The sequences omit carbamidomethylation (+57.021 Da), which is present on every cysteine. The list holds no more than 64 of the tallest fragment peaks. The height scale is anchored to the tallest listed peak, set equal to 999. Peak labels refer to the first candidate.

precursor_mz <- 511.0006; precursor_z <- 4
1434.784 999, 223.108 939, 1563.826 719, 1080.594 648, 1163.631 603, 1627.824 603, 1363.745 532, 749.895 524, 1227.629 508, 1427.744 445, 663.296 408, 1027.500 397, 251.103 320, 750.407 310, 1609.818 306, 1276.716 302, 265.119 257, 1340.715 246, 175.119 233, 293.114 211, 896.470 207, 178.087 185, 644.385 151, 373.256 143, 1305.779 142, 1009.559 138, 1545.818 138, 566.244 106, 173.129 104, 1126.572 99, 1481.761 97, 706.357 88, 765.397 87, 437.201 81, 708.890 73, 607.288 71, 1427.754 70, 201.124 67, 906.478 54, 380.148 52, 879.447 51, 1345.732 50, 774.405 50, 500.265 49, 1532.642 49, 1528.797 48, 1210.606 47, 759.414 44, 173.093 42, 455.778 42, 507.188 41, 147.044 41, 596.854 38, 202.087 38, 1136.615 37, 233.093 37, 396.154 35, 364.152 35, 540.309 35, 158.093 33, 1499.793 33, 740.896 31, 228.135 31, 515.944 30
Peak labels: 175.119 -> y1; 373.256 -> y3; 644.385 -> y5; 759.414 -> y6; 896.470 -> y7; 1009.559 -> y8; 1080.594 -> y9; 1227.629 -> y10; 1340.715 -> y11; 1427.744 -> y12; 749.895 -> y13++; 500.265 -> y13+++; 1627.824 -> y14; 251.103 -> b2; 158.093 -> y1-NH3; 879.447 -> y7-NH3; 1163.631 -> y10-CH4SO; 1210.606 -> y10-NH3; 1276.716 -> y11-CH4SO; 1363.745 -> y12-CH4SO; 1434.784 -> y13-CH4SO; 1481.761 -> y13-NH3; 740.896 -> y13-H2O++; 1563.826 -> y14-CH4SO; 1609.818 -> y14-H2O; 233.093 -> b2-H2O; 396.154 -> b3-H2O; 223.108 -> a2; 173.129 -> int SL-CO; 201.124 -> int SL; 265.119 -> int YE-CO; 293.114 -> int YE; 364.152 -> int YEA; 380.148 -> int SYE
Candidate sequences:
- YSYEASLM[Oxidation]ALHDRDVVR | 99%
PTMs: oxidation on M8 | Chemical formula: C88H137N25O29S | Calculated mass: 2039.9735 Da | Explained intensity: 77% | Cleavages seen: 13 of 16 | Precursor neutral mass: 2039.973 Da | Order taken from the database: Y1-S2, R13-D14

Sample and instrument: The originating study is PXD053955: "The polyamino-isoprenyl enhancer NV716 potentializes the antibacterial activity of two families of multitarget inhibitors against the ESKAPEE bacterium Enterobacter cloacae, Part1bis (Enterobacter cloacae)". Taxon: Enterobacter cloacae. The protease here was trypsin. Mass spectrometer: Q Exactive Plus. Charge deconvolution was applied to those fragments whose charge was readable.